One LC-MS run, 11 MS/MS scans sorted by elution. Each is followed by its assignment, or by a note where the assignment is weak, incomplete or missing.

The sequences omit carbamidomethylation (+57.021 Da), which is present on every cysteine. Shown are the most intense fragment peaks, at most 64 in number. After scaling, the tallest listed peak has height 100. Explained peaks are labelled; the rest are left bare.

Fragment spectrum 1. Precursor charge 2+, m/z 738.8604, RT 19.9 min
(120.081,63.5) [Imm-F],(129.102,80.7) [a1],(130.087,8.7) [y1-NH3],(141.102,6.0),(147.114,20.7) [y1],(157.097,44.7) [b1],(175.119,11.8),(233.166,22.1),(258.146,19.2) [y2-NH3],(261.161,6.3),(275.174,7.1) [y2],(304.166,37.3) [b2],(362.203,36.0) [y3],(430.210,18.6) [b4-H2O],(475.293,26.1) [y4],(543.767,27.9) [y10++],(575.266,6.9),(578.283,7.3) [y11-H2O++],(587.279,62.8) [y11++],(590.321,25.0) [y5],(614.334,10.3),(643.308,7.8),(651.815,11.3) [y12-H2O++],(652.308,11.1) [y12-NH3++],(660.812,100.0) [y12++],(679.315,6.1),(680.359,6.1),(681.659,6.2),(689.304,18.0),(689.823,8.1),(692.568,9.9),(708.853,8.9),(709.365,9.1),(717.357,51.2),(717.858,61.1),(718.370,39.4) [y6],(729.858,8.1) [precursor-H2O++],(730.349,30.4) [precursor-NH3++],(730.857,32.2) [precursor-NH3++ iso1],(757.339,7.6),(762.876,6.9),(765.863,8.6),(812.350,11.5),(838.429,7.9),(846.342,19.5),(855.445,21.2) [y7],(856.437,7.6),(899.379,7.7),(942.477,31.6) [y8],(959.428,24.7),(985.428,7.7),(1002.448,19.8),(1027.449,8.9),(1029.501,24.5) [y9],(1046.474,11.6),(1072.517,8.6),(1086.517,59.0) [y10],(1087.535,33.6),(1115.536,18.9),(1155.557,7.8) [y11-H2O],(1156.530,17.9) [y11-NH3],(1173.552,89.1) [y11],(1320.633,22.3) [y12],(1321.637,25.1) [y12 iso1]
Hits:
1. [Carbamyl]-IFSGSSHQDLSQK, almost certain
Molecular formula: C62H97N19O23
Mass error: +3.9 ppm
Bonds covered: 12 of 12
Stretches of unproven order: none

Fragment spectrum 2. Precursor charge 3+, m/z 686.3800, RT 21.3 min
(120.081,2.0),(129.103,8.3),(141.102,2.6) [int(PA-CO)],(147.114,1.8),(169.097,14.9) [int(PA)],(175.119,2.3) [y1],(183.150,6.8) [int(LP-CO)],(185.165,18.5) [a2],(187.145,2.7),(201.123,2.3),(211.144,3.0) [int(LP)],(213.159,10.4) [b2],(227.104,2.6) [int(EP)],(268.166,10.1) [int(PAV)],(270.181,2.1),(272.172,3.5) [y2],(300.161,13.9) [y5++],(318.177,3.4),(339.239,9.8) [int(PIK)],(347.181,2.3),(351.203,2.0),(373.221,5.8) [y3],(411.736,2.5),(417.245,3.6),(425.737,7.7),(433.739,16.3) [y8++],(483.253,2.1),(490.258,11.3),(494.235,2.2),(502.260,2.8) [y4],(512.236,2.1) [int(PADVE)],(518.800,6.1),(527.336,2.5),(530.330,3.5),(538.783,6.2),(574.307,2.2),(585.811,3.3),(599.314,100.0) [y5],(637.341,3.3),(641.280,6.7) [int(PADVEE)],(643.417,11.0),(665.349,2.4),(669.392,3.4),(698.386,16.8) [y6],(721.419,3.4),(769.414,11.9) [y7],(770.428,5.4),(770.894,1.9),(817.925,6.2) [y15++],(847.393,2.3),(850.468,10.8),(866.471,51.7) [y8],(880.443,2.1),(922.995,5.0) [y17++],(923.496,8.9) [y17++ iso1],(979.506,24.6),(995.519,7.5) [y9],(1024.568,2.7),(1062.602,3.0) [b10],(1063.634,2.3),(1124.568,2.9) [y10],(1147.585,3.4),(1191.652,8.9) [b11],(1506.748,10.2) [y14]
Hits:
1. VLPIKPADVEEPAVPQ[Deamidated]TPR, almost certain
Molecular formula: C93H153N23O29
Mass error: -1.1 ppm
Bonds covered: 13 of 18
Protein match: RNA-binding protein 33 (RBM33, Q96EV2)
Position in protein: 930-948
Protein's organism: Homo sapiens
Stretches of unproven order: V1-L2, P3-I4, P6-V9

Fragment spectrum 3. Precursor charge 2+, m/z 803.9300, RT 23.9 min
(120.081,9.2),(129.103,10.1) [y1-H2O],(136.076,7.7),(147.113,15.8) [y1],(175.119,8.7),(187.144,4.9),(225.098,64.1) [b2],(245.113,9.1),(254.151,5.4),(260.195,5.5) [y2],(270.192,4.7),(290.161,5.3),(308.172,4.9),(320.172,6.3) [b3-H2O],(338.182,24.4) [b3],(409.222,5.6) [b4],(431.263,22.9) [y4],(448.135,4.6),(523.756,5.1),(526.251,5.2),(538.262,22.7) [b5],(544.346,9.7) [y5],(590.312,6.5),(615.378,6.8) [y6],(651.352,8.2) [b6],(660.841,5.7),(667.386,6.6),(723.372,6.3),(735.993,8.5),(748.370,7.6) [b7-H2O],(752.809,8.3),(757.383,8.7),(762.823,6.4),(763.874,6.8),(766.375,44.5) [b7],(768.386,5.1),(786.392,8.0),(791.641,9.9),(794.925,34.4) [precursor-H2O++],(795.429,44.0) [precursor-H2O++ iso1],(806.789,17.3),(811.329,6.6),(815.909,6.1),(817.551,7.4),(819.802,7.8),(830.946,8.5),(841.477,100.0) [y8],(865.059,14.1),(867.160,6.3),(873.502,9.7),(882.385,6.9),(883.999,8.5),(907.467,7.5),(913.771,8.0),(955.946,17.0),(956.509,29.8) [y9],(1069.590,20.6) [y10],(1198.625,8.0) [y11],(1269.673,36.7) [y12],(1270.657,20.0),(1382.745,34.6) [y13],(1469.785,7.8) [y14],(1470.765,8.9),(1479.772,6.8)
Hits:
1. HSIAQ[Deamidated]LDPEALGNIK, almost certain
Molecular formula: C70H115N19O24
Mass error: +5.7 ppm
Bonds covered: 12 of 14
Protein match: Borealin (CDCA8, Q53HL2)
Position in protein: 249-263
Protein's organism: Homo sapiens
Stretches of unproven order: P8-E9, G12-N13

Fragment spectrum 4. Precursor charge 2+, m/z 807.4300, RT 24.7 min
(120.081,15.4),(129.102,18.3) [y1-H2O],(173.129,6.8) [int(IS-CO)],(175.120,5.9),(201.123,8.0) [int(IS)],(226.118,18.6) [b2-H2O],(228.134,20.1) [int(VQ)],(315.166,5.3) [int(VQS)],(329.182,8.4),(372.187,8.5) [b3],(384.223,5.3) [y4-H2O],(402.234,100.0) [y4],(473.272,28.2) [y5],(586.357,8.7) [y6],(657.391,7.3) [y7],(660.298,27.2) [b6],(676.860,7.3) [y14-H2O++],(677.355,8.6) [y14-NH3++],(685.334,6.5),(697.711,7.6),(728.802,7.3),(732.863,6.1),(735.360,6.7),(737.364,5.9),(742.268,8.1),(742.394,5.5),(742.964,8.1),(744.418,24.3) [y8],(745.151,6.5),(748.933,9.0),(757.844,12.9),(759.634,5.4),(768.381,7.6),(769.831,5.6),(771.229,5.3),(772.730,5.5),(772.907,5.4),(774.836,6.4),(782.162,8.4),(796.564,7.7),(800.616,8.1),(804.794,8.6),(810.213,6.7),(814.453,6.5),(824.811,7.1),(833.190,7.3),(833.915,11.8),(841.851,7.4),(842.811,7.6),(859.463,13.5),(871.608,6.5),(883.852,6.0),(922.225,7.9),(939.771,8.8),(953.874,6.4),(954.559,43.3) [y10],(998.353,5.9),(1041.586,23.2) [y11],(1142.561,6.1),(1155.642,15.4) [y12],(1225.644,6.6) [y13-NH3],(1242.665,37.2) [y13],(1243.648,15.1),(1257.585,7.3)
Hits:
1. [Carbamyl]-TVQSNSPISALAPTGK, almost certain
Molecular formula: C68H116N20O25
Mass error: +2.1 ppm
Bonds covered: 9 of 15
Protein match: Vesicle-associated membrane protein-associated protein B/C (VAPB, O95292)
Position in protein: 201-216
Protein's organism: Homo sapiens
Stretches of unproven order: T1-Q3, P7-I8, P13-K16

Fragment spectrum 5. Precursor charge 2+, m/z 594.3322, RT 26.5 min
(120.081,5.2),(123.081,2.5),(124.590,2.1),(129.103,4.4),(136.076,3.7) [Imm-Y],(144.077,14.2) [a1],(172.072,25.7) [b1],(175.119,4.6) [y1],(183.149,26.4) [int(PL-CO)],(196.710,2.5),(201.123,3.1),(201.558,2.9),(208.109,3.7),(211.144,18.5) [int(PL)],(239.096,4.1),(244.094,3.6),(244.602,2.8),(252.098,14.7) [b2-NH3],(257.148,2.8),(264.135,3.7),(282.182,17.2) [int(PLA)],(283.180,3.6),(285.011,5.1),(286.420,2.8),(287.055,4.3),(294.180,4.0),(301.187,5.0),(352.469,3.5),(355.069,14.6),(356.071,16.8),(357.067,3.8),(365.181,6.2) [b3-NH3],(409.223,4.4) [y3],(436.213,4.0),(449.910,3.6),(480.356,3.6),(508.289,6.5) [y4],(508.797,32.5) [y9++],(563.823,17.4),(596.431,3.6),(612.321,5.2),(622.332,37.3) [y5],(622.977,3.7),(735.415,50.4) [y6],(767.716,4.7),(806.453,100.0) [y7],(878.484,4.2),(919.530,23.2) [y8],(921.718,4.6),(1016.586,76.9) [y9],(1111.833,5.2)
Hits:
1. [Carbamyl]-QPLALNVAYR, almost certain
Molecular formula: C53H86N16O15
Mass error: +3.4 ppm
Bonds covered: 8 of 9
Protein match: Interleukin enhancer-binding factor 2 (ILF2, Q12905)
Position in protein: 260-269
Protein's organism: Homo sapiens
Stretches of unproven order: A8-Y9

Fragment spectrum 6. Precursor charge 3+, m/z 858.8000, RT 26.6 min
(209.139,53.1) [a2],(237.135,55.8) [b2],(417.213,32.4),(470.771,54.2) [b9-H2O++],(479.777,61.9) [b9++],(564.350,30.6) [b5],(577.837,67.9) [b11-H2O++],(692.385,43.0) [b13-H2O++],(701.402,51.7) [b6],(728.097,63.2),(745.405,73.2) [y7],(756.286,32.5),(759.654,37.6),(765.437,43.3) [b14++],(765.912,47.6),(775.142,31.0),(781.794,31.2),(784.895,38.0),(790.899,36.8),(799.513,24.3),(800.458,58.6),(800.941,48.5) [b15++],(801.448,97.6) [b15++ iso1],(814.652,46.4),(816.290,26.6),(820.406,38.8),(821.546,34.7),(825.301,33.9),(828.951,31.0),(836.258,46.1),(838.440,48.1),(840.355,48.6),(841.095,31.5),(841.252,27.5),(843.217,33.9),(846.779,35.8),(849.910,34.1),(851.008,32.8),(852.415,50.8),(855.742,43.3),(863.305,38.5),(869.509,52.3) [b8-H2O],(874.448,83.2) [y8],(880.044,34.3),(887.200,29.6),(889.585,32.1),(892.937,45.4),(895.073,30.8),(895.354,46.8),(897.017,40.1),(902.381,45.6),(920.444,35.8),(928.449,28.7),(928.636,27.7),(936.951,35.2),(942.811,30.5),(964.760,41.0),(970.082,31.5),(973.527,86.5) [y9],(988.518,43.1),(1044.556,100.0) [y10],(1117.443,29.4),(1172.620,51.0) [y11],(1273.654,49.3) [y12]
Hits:
1. HVITLHVSALTQTQAVEGEIDLAK picked at isotope +1, more likely than not
2. HVITLHVSALTQ[Deamidated]TQAVEGEIDLAK, less likely
The 1 Da shift has two readings: isotope or deamidation.
Protein match: DNA replication licensing factor MCM5 (MCM5, P33992)
Position in protein: 535-558
Protein's organism: Homo sapiens

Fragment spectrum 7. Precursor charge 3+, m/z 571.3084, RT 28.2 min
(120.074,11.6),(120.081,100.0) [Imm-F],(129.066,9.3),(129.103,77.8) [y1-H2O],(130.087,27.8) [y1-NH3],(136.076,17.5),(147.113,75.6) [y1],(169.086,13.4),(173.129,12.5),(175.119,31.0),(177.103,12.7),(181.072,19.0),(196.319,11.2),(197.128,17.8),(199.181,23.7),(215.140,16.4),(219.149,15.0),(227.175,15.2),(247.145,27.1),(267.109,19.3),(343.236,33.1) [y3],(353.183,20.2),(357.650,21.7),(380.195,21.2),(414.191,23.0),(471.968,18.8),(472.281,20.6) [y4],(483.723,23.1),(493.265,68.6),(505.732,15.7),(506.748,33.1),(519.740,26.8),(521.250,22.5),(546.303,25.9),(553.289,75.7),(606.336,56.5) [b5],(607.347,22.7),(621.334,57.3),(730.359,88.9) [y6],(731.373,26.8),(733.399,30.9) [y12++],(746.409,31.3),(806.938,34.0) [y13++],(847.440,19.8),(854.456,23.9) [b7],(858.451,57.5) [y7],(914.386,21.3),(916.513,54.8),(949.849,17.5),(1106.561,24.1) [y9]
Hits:
1. [Acetyl]-GFVFITFKEEEPVK, highly likely
Molecular formula: C83H122N16O23
Mass error: +9.6 ppm
Bonds covered: 8 of 13
Protein match: Heterogeneous nuclear ribonucleoprotein A/B (HNRNPAB, Q99729)
Position in protein: 196-209
Protein's organism: Homo sapiens
Stretches of unproven order: V3-I5, T6-F7, P12-V13

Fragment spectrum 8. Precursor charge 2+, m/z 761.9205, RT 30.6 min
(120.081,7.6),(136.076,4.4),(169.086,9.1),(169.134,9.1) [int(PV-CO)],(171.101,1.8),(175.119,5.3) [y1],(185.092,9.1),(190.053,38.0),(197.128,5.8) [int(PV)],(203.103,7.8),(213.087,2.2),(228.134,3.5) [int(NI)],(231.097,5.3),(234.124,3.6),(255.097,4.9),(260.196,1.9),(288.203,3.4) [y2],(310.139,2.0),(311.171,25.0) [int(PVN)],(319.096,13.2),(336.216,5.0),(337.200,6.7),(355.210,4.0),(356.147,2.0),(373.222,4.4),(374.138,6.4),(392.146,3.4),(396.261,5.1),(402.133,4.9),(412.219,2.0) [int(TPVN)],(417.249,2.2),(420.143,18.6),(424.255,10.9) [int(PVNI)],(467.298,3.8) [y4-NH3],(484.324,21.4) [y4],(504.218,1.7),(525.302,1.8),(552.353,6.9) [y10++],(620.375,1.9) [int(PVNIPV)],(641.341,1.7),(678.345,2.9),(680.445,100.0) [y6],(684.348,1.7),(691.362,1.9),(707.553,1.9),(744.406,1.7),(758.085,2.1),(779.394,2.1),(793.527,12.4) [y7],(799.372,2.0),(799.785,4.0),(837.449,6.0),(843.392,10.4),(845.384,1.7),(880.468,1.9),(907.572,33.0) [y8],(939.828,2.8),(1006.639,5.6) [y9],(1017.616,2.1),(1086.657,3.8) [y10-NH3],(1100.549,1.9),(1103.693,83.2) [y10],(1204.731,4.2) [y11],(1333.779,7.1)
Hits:
1. [Carbamyl]-M[Oxidation]QTPVNIPVPVLR, almost certain
Molecular formula: C67H115N19O19S
Mass error: -4.8 ppm
Bonds covered: 9 of 12
Protein match: Gem-associated protein 7 (GEMIN7, Q9H840)
Position in protein: 1-13
Protein's organism: Homo sapiens
Stretches of unproven order: M1-Q2, P8-V9, P10-V11

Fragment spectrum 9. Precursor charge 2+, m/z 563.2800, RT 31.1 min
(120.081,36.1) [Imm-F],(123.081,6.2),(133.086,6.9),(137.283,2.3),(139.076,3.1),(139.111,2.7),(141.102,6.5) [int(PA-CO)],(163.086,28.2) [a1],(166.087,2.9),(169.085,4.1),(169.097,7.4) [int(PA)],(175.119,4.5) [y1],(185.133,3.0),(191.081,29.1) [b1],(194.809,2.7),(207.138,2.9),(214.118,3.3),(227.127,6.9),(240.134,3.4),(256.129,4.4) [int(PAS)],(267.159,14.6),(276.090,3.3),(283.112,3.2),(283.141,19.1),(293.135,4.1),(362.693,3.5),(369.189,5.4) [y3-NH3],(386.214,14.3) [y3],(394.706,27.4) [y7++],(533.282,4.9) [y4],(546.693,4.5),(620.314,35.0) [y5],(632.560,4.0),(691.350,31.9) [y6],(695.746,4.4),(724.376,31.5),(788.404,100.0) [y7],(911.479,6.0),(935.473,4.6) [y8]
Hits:
1. [Carbamyl]-FFPASFPNR, almost certain
Molecular formula: C54H72N14O13
Mass error: +4.5 ppm
Bonds covered: 7 of 8
Protein match: Signal peptide peptidase (HM13, Q8TCT9)
Position in protein: 128-136
Protein's organism: Homo sapiens
Stretches of unproven order: P7-N8

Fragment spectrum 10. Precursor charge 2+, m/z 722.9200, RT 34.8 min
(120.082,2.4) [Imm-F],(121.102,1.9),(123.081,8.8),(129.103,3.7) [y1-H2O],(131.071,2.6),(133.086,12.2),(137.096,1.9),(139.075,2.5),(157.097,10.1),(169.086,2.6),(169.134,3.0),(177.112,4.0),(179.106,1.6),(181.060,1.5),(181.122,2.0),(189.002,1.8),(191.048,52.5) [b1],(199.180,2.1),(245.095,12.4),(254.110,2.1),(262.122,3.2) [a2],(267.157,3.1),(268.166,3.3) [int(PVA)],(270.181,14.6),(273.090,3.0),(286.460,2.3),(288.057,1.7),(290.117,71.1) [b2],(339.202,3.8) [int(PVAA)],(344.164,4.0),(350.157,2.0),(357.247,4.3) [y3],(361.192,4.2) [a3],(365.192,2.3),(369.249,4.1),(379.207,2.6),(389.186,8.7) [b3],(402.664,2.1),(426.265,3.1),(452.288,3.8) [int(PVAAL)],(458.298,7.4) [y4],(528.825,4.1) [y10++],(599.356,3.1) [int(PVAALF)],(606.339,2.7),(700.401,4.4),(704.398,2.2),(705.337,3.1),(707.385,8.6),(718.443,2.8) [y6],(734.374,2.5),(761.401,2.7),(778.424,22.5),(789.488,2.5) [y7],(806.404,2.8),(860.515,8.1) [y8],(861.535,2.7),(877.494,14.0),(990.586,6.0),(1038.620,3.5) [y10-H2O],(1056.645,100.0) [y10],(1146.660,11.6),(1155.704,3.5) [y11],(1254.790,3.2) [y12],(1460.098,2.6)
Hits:
1. [Carbamyl]-M[Oxidation]VVPVAALFTPLK, almost certain
Molecular formula: C68H113N15O17S
Mass error: +6.6 ppm
Bonds covered: 8 of 12
Protein match: Protein transport protein Sec23A (SEC23A, Q15436)
Position in protein: 34-46
Protein's organism: Homo sapiens
Stretches of unproven order: P4-V5, L8-F9, P11-K13

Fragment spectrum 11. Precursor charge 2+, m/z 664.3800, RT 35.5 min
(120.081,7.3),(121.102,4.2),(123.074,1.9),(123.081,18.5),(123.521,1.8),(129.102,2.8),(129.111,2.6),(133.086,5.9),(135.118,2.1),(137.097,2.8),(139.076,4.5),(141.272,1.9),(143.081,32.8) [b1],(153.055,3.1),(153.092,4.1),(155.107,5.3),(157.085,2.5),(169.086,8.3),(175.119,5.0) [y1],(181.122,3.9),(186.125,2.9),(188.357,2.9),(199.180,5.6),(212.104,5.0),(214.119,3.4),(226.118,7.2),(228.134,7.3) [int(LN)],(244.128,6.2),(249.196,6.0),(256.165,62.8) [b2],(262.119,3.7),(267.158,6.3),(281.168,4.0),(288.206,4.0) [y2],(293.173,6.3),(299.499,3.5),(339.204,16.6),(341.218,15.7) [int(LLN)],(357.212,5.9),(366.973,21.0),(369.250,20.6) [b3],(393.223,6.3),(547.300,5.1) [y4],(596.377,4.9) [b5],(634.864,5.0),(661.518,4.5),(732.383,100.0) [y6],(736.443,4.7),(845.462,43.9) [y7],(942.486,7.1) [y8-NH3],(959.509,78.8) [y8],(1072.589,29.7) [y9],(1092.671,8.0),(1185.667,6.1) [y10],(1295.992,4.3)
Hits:
1. [Carbamyl]-VLLNIGQQMLR, almost certain
Molecular formula: C57H102N18O16S
Mass error: +0.9 ppm
Bonds covered: 8 of 10
Protein match: High affinity cationic amino acid transporter 1 (SLC7A1, P30825)
Position in protein: 5-15
Protein's organism: Homo sapiens
Stretches of unproven order: G6-Q7, Q8-M9

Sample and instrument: This one is from Homo sapiens. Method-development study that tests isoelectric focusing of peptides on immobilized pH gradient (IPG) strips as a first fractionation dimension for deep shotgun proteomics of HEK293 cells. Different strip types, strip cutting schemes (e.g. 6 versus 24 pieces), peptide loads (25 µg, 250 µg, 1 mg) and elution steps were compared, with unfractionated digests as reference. Sample details: run type: fraction series; strain: HEK293; material: cells; fraction: 11. The digest was prepared with trypsin. Fragment ions were generated by HCD.